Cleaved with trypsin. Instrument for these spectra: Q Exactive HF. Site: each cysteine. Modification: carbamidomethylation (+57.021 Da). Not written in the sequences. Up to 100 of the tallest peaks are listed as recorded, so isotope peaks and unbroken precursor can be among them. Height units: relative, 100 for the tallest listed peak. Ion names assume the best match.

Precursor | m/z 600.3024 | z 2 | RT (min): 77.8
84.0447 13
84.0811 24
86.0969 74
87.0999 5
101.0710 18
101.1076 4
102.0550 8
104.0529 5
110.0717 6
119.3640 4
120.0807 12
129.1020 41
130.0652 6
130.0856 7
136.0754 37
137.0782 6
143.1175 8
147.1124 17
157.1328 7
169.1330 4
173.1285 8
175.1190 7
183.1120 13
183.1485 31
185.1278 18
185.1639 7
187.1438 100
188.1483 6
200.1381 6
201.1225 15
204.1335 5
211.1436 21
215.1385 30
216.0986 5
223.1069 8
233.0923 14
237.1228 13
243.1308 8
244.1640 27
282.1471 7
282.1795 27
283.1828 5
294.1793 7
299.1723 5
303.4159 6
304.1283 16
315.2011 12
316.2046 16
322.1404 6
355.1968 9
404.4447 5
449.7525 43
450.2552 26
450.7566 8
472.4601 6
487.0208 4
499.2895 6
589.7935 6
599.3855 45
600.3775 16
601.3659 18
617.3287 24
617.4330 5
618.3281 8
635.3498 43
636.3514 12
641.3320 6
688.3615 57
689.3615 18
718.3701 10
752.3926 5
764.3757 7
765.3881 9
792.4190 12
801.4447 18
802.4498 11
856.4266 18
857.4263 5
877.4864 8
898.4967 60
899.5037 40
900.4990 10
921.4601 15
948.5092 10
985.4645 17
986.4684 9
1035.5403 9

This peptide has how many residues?
Residue count: 11.

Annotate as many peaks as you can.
{"187.1438": "a2", "86.0969": "immonium L/I", "129.1020": "y1-H2O", "215.1385": "b2", "84.0811": "immonium K-NH3", "856.4266": "y8", "985.4645": "y9", "147.1124": "y1", "921.4601": "y9-CH4SO", "84.0447": "immonium E-H2O", "120.0807": "immonium F", "792.4190": "y8-CH4SO", "986.4684": "y9 iso1", "102.0550": "immonium E", "130.0856": "y1-NH3", "294.1793": "y2", "188.1483": "a2 iso1", "641.3320": "y5", "87.0999": "immonium L/I iso1", "857.4263": "y8 iso1", "216.0986": "internal GSA", "104.0529": "immonium M", "101.1076": "immonium K"}

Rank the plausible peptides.
TLEGSAM(ox)SIFK
Certainty: very high, 99%
Other contenders: none found
Probably co-isolated: LSVPLAGGENIK [z=2] - b2 201.1225, y6 617.3287, y7 688.3615, y8 801.4447, y9 898.4967